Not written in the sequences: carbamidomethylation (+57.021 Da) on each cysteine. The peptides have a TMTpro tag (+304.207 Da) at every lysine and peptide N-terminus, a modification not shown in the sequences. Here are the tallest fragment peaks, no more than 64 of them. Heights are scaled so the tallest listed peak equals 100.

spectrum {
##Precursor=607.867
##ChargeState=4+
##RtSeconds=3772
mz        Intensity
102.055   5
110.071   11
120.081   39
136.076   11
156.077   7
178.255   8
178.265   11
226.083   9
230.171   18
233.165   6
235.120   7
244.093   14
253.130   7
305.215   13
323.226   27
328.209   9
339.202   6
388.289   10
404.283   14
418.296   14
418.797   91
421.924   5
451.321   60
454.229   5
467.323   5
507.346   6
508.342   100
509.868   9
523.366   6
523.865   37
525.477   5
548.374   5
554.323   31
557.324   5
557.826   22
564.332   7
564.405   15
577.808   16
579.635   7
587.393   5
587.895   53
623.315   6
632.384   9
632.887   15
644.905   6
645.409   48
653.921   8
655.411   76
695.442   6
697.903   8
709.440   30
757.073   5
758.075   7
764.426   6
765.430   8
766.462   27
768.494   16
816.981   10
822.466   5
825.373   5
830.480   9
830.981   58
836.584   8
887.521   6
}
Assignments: y1 = 451.32; y2 = 508.34; y3 = 655.41; y3++ = 328.21; y4 = 768.49; b1 = 404.28; b2 = 836.58; b2++ = 418.80; b3++ = 467.32; b4++ = 523.87; b5++ = 587.90; b6++ = 645.41; b7++ = 709.44; b8++ = 766.46; b9++ = 830.98; b10++ = 887.52; b9-NH3++ = 822.47; internal-QD = 244.09; internal-PLQ = 339.20; internal-PLQD = 454.23; imm E = 102.06; imm F = 120.08; cleaved tag = 305.22
Shortlist: {"VKPLQDQNELFGK": 0.99}
Matched intensity: 65% | Bonds covered: 12 of 12 | Source protein: Splicing factor 3A subunit 3 (Sf3a3, Q9D554) | Location: 200-212 | Taxon: Mus musculus | Measured neutral mass: 2427.439 Da

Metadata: Organism: Mus musculus. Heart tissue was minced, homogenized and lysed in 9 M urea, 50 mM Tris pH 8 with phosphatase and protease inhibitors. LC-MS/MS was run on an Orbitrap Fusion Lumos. Recorded for this sample: material: heart. Digested with trypsin. Instrument and fragmentation method: Orbitrap Fusion Lumos, HCD.